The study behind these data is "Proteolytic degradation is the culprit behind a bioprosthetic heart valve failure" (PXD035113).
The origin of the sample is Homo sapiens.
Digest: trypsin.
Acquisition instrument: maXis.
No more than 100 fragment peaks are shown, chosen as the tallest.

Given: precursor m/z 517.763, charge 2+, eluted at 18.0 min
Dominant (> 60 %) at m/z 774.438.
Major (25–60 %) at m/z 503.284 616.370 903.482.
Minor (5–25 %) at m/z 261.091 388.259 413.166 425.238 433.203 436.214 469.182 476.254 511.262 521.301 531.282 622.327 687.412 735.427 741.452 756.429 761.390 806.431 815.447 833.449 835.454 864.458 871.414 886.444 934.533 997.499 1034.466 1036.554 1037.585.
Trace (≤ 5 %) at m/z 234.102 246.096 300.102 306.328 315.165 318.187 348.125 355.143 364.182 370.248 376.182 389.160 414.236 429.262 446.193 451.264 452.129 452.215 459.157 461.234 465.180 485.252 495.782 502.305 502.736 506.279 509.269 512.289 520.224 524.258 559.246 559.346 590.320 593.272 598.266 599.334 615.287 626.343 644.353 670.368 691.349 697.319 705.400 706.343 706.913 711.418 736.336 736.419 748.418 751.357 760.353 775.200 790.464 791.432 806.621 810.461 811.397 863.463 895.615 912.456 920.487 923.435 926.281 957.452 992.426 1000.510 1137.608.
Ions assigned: {"y7": 774.44, "y8": 903.48, "y4": 503.28, "y5": 616.37, "y6": 687.41, "y7-H2O": 756.43, "y8-NH3": 886.44, "b2": 261.09, "y3": 388.26, "y5-NH3": 599.33, "y3-H2O": 370.25, "b3": 348.13}
Interpretation: MESALDQLK (prob. 0.99)
Modified residues: none; Molecular formula: C43H75N11O16S; Calculated mass: 1033.5114 Da; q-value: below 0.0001; Neutral mass: 1033.511 Da